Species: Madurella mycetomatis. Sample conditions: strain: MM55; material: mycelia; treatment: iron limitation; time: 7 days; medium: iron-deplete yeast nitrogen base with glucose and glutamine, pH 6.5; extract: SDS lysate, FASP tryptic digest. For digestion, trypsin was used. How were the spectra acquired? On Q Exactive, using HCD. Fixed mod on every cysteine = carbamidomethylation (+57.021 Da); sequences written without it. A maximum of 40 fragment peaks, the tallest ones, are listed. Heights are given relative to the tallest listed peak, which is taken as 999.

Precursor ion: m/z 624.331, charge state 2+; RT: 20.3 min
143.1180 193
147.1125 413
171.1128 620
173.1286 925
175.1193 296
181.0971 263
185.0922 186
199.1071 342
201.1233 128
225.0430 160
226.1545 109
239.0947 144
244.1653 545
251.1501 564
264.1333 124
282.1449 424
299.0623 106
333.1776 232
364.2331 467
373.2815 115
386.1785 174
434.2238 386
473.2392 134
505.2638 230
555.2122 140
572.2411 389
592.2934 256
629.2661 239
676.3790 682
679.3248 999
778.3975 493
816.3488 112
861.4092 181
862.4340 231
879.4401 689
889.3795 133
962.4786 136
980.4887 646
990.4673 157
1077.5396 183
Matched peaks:
| m/z | ion |
|---|---|
| 147.1125 | y1 +K |
| 333.1776 | y3 +GE |
| 434.2238 | y4 +T |
| 505.2638 | y5 +A |
| 592.2934 | y6 +S |
| 679.3248 | y7 +S |
| 778.3975 | y8 +V |
| 879.4401 | y9 +T |
| 980.4887 | y10 +T |
| 1077.5396 | y11 +P |
| 171.1128 | b2 +VA |
| 962.4786 | y10-H2O |
| 143.1180 | a2 |
| 173.1286 | TV-CO internal |
| 181.0971 | PT-H2O internal |
| 199.1071 | PT internal |
| 201.1233 | TV internal |
Candidates, best first:
1) VAPTTVSSATGEK, 0.90
Matched intensity: 55%
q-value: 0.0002
Protein match: 54S ribosomal protein L11, mitochondrial (MMYC01_202689, A0A175WAS8)
Location: 142-154
Taxon: Madurella mycetomatis